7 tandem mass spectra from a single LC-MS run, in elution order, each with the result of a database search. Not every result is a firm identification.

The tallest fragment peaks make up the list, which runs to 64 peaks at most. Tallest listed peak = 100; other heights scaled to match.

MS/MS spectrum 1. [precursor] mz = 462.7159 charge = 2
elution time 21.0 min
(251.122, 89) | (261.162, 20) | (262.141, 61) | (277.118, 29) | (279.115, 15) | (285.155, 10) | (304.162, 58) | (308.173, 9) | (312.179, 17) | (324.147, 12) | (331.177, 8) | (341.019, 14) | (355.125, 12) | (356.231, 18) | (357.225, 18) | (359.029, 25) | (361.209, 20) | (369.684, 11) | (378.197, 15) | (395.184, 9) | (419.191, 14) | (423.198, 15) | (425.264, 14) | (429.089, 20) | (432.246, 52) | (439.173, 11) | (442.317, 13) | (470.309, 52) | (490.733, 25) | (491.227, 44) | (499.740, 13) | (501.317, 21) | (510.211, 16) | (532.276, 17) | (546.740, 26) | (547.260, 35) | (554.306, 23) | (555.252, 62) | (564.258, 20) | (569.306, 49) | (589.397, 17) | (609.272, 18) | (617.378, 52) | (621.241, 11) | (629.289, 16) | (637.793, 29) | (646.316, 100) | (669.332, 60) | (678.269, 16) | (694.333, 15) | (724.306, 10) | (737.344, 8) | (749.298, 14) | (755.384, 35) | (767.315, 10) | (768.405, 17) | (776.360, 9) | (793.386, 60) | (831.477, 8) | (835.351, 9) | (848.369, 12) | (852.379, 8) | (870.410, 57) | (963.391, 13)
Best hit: MFNLDER
Confidence: 0.99
Close rivals: none in contention
Chemical formula: C39H61N11O13S | Calculated monoisotopic mass: 923.4171 Da | Mass error: +0.2 ppm | Backbone bonds with an ion: 5 of 6 | Protein: Social motility and stimulation tgl protein (MXAN_3083, Q1D7T7)
Ion assignments:
(251.122, 89) a2 | (261.162, 20) ? | (262.141, 61) ? | (277.118, 29) ? | (279.115, 15) b2 | (285.155, 10) ? | (304.162, 58) y2 | (308.173, 9) ? | (312.179, 17) ? | (324.147, 12) ? | (331.177, 8) ? | (341.019, 14) ? | (355.125, 12) ? | (356.231, 18) ? | (357.225, 18) ? | (359.029, 25) ? | (361.209, 20) ? | (369.684, 11) ? | (378.197, 15) ? | (395.184, 9) ? | (419.191, 14) y3 | (423.198, 15) ? | (425.264, 14) ? | (429.089, 20) ? | (432.246, 52) ? | (439.173, 11) ? | (442.317, 13) ? | (470.309, 52) ? | (490.733, 25) ? | (491.227, 44) ? | (499.740, 13) ? | (501.317, 21) ? | (510.211, 16) ? | (532.276, 17) y4 | (546.740, 26) ? | (547.260, 35) ? | (554.306, 23) ? | (555.252, 62) ? | (564.258, 20) ? | (569.306, 49) ? | (589.397, 17) ? | (609.272, 18) ? | (617.378, 52) ? | (621.241, 11) ? | (629.289, 16) y5-17 | (637.793, 29) ? | (646.316, 100) y5 | (669.332, 60) ? | (678.269, 16) ? | (694.333, 15) ? | (724.306, 10) ? | (737.344, 8) ? | (749.298, 14) ? | (755.384, 35) ? | (767.315, 10) ? | (768.405, 17) ? | (776.360, 9) y6-17 | (793.386, 60) y6 | (831.477, 8) ? | (835.351, 9) ? | (848.369, 12) ? | (852.379, 8) ? | (870.410, 57) ? | (963.391, 13) ?
Likely interfering peptide: RTVLFVDEIHR, 3+, precursor 462.26. Ions: 312.179 (y2), 357.225 (b3), 425.264 (y3), 470.309 (b4), 554.306 (y4), 617.378 (b5), 669.332 (y5), 768.405 (y6), 831.477 (b7)

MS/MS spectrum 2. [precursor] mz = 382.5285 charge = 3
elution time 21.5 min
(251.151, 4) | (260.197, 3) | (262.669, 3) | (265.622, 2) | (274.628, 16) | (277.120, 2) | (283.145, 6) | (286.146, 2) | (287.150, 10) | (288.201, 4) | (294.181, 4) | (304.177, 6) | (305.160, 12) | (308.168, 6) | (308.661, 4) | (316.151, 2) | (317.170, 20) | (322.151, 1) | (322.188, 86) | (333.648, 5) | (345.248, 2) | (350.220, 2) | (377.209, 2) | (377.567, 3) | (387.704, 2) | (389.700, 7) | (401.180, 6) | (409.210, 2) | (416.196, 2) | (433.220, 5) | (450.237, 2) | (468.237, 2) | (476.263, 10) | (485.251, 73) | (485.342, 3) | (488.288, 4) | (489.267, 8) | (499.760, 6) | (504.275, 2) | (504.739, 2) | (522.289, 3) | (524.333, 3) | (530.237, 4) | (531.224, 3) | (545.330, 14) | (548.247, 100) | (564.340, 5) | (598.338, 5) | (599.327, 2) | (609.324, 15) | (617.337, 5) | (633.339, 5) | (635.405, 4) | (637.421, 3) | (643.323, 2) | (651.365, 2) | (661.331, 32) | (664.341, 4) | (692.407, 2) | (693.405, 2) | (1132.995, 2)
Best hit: FREDLYFR
Confidence: 0.99
Close rivals: none in contention
Chemical formula: C54H76N14O14 | Calculated monoisotopic mass: 1144.5665 Da | Mass error: -2.5 ppm | Backbone bonds with an ion: 6 of 7
Ion assignments:
(251.151, 4) ? | (260.197, 3) ? | (262.669, 3) ? | (265.622, 2) b4-18(2+) | (274.628, 16) b4(2+) | (277.120, 2) ? | (283.145, 6) ? | (286.146, 2) ? | (287.150, 10) b2-17 | (288.201, 4) ? | (294.181, 4) ? | (304.177, 6) b2 | (305.160, 12) y2-17 | (308.168, 6) ? | (308.661, 4) ? | (316.151, 2) ? | (317.170, 20) ? | (322.151, 1) ? | (322.188, 86) y2 | (333.648, 5) ? | (345.248, 2) ? | (350.220, 2) ? | (377.209, 2) ? | (377.567, 3) ? | (387.704, 2) ? | (389.700, 7) ? | (401.180, 6) internal RED | (409.210, 2) ? | (416.196, 2) b3-17 | (433.220, 5) b3 | (450.237, 2) ? | (468.237, 2) ? | (476.263, 10) ? | (485.251, 73) y3 | (485.342, 3) ? | (488.288, 4) ? | (489.267, 8) ? | (499.760, 6) y7(2+) | (504.275, 2) ? | (504.739, 2) ? | (522.289, 3) ? | (524.333, 3) ? | (530.237, 4) b4-18 | (531.224, 3) b4-17 | (545.330, 14) ? | (548.247, 100) b4 | (564.340, 5) ? | (598.338, 5) y4 | (599.327, 2) ? | (609.324, 15) ? | (617.337, 5) ? | (633.339, 5) a5 | (635.405, 4) ? | (637.421, 3) ? | (643.323, 2) b5-18 | (651.365, 2) ? | (661.331, 32) b5 | (664.341, 4) ? | (692.407, 2) ? | (693.405, 2) ? | (1132.995, 2) ?

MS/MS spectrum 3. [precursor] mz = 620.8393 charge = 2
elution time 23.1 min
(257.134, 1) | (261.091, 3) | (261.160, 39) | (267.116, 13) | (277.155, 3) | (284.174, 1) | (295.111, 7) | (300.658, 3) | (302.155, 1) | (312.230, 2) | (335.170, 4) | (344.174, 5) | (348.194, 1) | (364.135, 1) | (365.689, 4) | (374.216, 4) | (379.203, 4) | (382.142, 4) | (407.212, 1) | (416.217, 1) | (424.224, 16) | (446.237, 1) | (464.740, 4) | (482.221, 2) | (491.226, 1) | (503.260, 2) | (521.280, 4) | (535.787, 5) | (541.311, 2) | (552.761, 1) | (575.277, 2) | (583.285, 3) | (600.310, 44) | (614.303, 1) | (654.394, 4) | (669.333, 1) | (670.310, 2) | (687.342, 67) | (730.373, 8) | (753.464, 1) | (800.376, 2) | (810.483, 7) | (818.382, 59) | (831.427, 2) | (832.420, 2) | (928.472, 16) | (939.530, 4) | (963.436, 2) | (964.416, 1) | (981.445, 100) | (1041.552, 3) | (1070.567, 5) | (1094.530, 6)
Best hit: AVMEGVLSGLHK
Confidence: 0.90
Close rivals: none in contention
Chemical formula: C54H93N15O16S | Calculated monoisotopic mass: 1239.6645 Da | Mass error: -0.4 ppm | Backbone bonds with an ion: 7 of 11 | Protein: DUF58 domain-containing protein (MXAN_6611, Q1CXZ4)
Ion assignments:
(257.134, 1) ? | (261.091, 3) ? | (261.160, 39) ? | (267.116, 13) ? | (277.155, 3) ? | (284.174, 1) y2 | (295.111, 7) ? | (300.658, 3) ? | (302.155, 1) b3 | (312.230, 2) ? | (335.170, 4) ? | (344.174, 5) ? | (348.194, 1) ? | (364.135, 1) ? | (365.689, 4) ? | (374.216, 4) ? | (379.203, 4) ? | (382.142, 4) ? | (407.212, 1) ? | (416.217, 1) ? | (424.224, 16) ? | (446.237, 1) ? | (464.740, 4) ? | (482.221, 2) ? | (491.226, 1) ? | (503.260, 2) ? | (521.280, 4) ? | (535.787, 5) y10(2+) | (541.311, 2) y5 | (552.761, 1) ? | (575.277, 2) ? | (583.285, 3) ? | (600.310, 44) ? | (614.303, 1) ? | (654.394, 4) y6 | (669.333, 1) ? | (670.310, 2) ? | (687.342, 67) ? | (730.373, 8) ? | (753.464, 1) y7 | (800.376, 2) ? | (810.483, 7) y8 | (818.382, 59) ? | (831.427, 2) ? | (832.420, 2) ? | (928.472, 16) ? | (939.530, 4) y9 | (963.436, 2) ? | (964.416, 1) ? | (981.445, 100) ? | (1041.552, 3) ? | (1070.567, 5) y10 | (1094.530, 6) ?
Likely interfering peptide: FLYMSPEQAR, 2+, precursor 621.30. Ions: 261.160 (b2), 374.216 (y3), 424.224 (b3), 503.260 (y4), 600.310 (y5), 687.342 (y6), 818.382 (y7), 981.445 (y8), 1094.530 (y9)

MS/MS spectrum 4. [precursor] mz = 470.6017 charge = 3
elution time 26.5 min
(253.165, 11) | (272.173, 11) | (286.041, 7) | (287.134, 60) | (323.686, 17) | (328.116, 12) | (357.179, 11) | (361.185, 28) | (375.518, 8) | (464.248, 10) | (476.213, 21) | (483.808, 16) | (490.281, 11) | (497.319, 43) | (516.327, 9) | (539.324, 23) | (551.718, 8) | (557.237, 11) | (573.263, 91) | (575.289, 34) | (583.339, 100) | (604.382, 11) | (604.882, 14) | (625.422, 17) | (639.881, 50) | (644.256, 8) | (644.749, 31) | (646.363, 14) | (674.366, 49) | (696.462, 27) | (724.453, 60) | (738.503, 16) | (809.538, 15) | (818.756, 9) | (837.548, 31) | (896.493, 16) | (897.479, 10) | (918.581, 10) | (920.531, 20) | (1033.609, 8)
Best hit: MILRPLLPDDAR
Confidence: 0.99
Close rivals: none in contention
Chemical formula: C62H108N18O17S | Calculated monoisotopic mass: 1408.7861 Da | Mass error: -2.0 ppm | Backbone bonds with an ion: 7 of 11 | Protein: Acetyltransferase, GNAT family (MXAN_3661, Q1D675)
Ion assignments:
(253.165, 11) ? | (272.173, 11) ? | (286.041, 7) ? | (287.134, 60) y5(2+) | (323.686, 17) ? | (328.116, 12) internal PDD | (357.179, 11) ? | (361.185, 28) y3 | (375.518, 8) ? | (464.248, 10) ? | (476.213, 21) y4 | (483.808, 16) ? | (490.281, 11) ? | (497.319, 43) ? | (516.327, 9) ? | (539.324, 23) ? | (551.718, 8) ? | (557.237, 11) ? | (573.263, 91) y5 | (575.289, 34) ? | (583.339, 100) y10(2+) | (604.382, 11) ? | (604.882, 14) ? | (625.422, 17) ? | (639.881, 50) y11(2+) | (644.256, 8) ? | (644.749, 31) ? | (646.363, 14) ? | (674.366, 49) ? | (696.462, 27) a6 | (724.453, 60) b6 | (738.503, 16) ? | (809.538, 15) ? | (818.756, 9) ? | (837.548, 31) b7 | (896.493, 16) y8 | (897.479, 10) ? | (918.581, 10) ? | (920.531, 20) ? | (1033.609, 8) ?

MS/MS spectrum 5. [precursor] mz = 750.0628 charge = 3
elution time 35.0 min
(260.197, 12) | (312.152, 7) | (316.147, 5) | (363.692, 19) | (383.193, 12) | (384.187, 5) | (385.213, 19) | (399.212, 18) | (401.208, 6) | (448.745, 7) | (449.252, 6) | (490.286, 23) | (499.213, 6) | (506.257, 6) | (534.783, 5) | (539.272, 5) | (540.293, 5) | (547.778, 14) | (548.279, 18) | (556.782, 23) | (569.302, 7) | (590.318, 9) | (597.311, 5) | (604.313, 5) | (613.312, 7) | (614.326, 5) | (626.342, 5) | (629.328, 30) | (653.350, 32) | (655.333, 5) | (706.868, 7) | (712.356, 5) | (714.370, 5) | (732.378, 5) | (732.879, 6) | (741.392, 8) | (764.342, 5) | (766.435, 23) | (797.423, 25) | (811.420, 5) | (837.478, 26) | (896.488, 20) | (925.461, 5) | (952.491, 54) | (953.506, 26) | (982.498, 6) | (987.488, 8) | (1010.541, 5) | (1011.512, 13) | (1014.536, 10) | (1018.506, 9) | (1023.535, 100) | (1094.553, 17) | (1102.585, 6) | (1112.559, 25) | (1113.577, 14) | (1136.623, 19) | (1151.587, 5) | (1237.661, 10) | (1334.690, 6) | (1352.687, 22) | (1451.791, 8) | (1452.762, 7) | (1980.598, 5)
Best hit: LDKGTNPAVDTLADALYTEIK
Confidence: 0.50
Close rivals: LDKGTNPAVDTLADALYTELK, probability 0.50
The I/L forms fit the peaks equally well.
Ion assignments for the leading candidate:
(260.197, 12) y2 | (312.152, 7) ? | (316.147, 5) ? | (363.692, 19) b7(2+) | (383.193, 12) internal PAVD | (384.187, 5) internal TNPA | (385.213, 19) ? | (399.212, 18) b8(2+) | (401.208, 6) ? | (448.745, 7) b9(2+) | (449.252, 6) ? | (490.286, 23) y4 | (499.213, 6) ? | (506.257, 6) b10(2+) | (534.783, 5) ? | (539.272, 5) ? | (540.293, 5) ? | (547.778, 14) b11-18(2+) | (548.279, 18) b11-17(2+) | (556.782, 23) b11(2+) | (569.302, 7) ? | (590.318, 9) ? | (597.311, 5) ? | (604.313, 5) b12-18(2+) | (613.312, 7) ? | (614.326, 5) ? | (626.342, 5) ? | (629.328, 30) b6 | (653.350, 32) y5 | (655.333, 5) ? | (706.868, 7) ? | (712.356, 5) ? | (714.370, 5) ? | (732.378, 5) ? | (732.879, 6) b15-18(2+) | (741.392, 8) ? | (764.342, 5) ? | (766.435, 23) y6 | (797.423, 25) b8 | (811.420, 5) ? | (837.478, 26) y7 | (896.488, 20) b9 | (925.461, 5) ? | (952.491, 54) y8 | (953.506, 26) ? | (982.498, 6) ? | (987.488, 8) ? | (1010.541, 5) y19(2+) | (1011.512, 13) b10 | (1014.536, 10) ? | (1018.506, 9) ? | (1023.535, 100) y9 | (1094.553, 17) b11-18 | (1102.585, 6) ? | (1112.559, 25) b11 | (1113.577, 14) ? | (1136.623, 19) y10 | (1151.587, 5) ? | (1237.661, 10) y11 | (1334.690, 6) y12-18 | (1352.687, 22) y12 | (1451.791, 8) ? | (1452.762, 7) ? | (1980.598, 5) ?

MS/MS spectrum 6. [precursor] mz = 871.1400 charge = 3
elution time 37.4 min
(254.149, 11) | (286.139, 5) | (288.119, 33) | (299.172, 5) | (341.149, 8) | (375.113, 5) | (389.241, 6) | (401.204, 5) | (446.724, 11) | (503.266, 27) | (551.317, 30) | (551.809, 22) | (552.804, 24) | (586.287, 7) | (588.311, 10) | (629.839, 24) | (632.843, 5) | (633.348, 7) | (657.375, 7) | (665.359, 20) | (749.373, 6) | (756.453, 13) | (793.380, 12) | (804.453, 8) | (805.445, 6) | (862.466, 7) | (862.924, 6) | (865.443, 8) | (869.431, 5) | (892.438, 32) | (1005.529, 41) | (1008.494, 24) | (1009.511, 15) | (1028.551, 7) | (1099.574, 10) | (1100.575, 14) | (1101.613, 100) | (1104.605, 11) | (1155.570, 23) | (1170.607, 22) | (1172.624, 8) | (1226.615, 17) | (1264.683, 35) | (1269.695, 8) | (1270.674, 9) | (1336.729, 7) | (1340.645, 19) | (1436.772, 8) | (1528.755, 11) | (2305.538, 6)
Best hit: KYDTDVAVIVATAYPTVDTAVASLK
Confidence: 0.90
Close rivals: none in contention
Chemical formula: C118H191N27O39 | Calculated monoisotopic mass: 2610.3792 Da | Mass error: +7.2 ppm | Backbone bonds with an ion: 8 of 24 | Protein: DNA-binding response regulator (MXAN_5592, Q1D0U2)
Ion assignments:
(254.149, 11) ? | (286.139, 5) internal DVA | (288.119, 33) internal DTA | (299.172, 5) ? | (341.149, 8) ? | (375.113, 5) ? | (389.241, 6) ? | (401.204, 5) ? | (446.724, 11) b8(2+) | (503.266, 27) b9(2+) | (551.317, 30) y11(2+) | (551.809, 22) ? | (552.804, 24) b10(2+) | (586.287, 7) ? | (588.311, 10) b11(2+) | (629.839, 24) b12-18(2+) | (632.843, 5) y12(2+) | (633.348, 7) y12(2+) 13C | (657.375, 7) ? | (665.359, 20) b13-18(2+) | (749.373, 6) ? | (756.453, 13) ? | (793.380, 12) b7 | (804.453, 8) y8 | (805.445, 6) ? | (862.466, 7) ? | (862.924, 6) ? | (865.443, 8) p-17(3+) | (869.431, 5) ? | (892.438, 32) b8 | (1005.529, 41) b9 | (1008.494, 24) ? | (1009.511, 15) ? | (1028.551, 7) ? | (1099.574, 10) ? | (1100.575, 14) ? | (1101.613, 100) y11 | (1104.605, 11) b10 | (1155.570, 23) ? | (1170.607, 22) ? | (1172.624, 8) ? | (1226.615, 17) ? | (1264.683, 35) y12 | (1269.695, 8) ? | (1270.674, 9) ? | (1336.729, 7) ? | (1340.645, 19) ? | (1436.772, 8) y14 | (1528.755, 11) ? | (2305.538, 6) ?

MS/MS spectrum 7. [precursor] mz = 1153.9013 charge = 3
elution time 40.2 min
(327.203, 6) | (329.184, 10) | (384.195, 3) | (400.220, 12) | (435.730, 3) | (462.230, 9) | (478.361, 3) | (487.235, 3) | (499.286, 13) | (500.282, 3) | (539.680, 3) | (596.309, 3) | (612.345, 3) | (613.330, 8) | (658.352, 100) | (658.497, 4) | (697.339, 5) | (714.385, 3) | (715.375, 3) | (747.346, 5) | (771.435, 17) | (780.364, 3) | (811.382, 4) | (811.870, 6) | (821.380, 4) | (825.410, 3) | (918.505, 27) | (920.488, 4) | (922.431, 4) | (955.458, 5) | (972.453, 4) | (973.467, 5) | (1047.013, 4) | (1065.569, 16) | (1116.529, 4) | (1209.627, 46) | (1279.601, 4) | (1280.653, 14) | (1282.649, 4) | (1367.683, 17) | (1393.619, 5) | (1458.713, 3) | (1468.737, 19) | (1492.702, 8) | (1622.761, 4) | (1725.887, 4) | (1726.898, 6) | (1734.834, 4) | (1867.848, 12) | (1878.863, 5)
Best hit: TNLAVNTEEGSYNVELGSLTSAGSFFIPVTADR
Confidence: 0.99
Close rivals: none in contention
Chemical formula: C151H235N39O54 | Calculated monoisotopic mass: 3458.6842 Da | Mass error: -0.6 ppm | Backbone bonds with an ion: 21 of 32 | Protein: MYXO-CTERM domain-containing protein (MXAN_5453, Q1D177)
Ion assignments:
(327.203, 6) ? | (329.184, 10) b3 | (384.195, 3) ? | (400.220, 12) b4 | (435.730, 3) ? | (462.230, 9) y4 | (478.361, 3) ? | (487.235, 3) ? | (499.286, 13) b5 | (500.282, 3) ? | (539.680, 3) ? | (596.309, 3) b6-17 | (612.345, 3) ? | (613.330, 8) b6 | (658.352, 100) y6 | (658.497, 4) ? | (697.339, 5) b7-17 | (714.385, 3) b7 | (715.375, 3) ? | (747.346, 5) ? | (771.435, 17) y7 | (780.364, 3) ? | (811.382, 4) ? | (811.870, 6) ? | (821.380, 4) ? | (825.410, 3) b8-18 | (918.505, 27) y8 | (920.488, 4) ? | (922.431, 4) ? | (955.458, 5) ? | (972.453, 4) b9 | (973.467, 5) ? | (1047.013, 4) ? | (1065.569, 16) y9 | (1116.529, 4) b11 | (1209.627, 46) y11 | (1279.601, 4) b12 | (1280.653, 14) y12 | (1282.649, 4) ? | (1367.683, 17) y13 | (1393.619, 5) b13 | (1458.713, 3) ? | (1468.737, 19) y14 | (1492.702, 8) b14 | (1622.761, 4) ? | (1725.887, 4) y17 | (1726.898, 6) y17 13C | (1734.834, 4) b16 | (1867.848, 12) ? | (1878.863, 5) b18

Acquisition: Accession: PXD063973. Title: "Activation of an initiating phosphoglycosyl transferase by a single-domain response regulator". The biological material was derived from Myxococcus xanthus DK 1622. Sample details: strain: DK1622 background; material: cells. Protein cleavage by trypsin. How were the spectra acquired? On Orbitrap Exploris 480, using HCD.